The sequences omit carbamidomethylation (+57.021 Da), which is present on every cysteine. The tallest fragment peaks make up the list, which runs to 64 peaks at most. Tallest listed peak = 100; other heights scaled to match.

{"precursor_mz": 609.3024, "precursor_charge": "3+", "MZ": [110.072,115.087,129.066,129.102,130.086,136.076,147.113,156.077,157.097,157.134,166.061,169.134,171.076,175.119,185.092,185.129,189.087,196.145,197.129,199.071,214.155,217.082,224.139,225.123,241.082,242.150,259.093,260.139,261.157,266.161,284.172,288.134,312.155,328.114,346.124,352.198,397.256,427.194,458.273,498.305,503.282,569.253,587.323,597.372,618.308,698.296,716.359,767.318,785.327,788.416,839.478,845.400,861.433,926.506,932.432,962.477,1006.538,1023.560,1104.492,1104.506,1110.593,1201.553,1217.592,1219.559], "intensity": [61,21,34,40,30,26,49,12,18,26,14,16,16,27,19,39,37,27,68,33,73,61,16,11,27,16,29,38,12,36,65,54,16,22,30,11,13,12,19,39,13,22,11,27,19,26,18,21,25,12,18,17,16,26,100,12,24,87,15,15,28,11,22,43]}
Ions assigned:
* 147.11 = y1 +K
* 284.17 = y2 +H
* 397.26 = y3 +I
* 498.31 = y4 +T
* 597.37 = y5 +V
* 839.48 = y7 +NQ
* 926.51 = y8 +S
* 1023.56 = y9 +P
* 1110.59 = y10 +S
* 242.15 = b2 +QI
* 129.10 = y1-H2O
* 130.09 = y1-NH3
* 266.16 = y2-H2O
* 1006.54 = y9-NH3
* 503.28 = y9-H2O 2+
* 224.14 = b2-H2O
* 225.12 = b2-NH3
* 312.16 = b3-NH3
* 569.25 = b5-H2O
* 698.30 = b6-H2O
* 785.33 = b7-H2O
* 214.16 = a2
* 328.11 = int SEE-H2O
* 346.12 = int SEE
* 352.20 = int TIH
* 427.19 = int PSNQ
* 110.07 = imm(H)
Ranked matches: {"QISEEESPSNQVTIHK": 0.99}
Chemical formula: C76H124N22O30
Calculated mass: 1824.8854 Da
Precursor error: -0.0 ppm
Share of listed intensity explained: 45%
Bond coverage: 10 of 15
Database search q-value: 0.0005
Protein: DNA 5'-3' helicase (LOC118274952, A0A9R0ENX7)
Residues: 264-279
Order taken from the database: Q1-I2, S3-E6, N10-Q11

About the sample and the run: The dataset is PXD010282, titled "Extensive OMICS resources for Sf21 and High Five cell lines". Organisms in this study: Spodoptera frugiperda and Trichoplusia ni. Experimental condition: strain: Sf21; material: cells; extract: tryptic peptides, high pH reversed-phase prefractionated; method: MaxQuant Andromeda peak list, HCD FTMS. Protease for the digest: trypsin. Charge deconvolution was applied to those fragments whose charge was readable.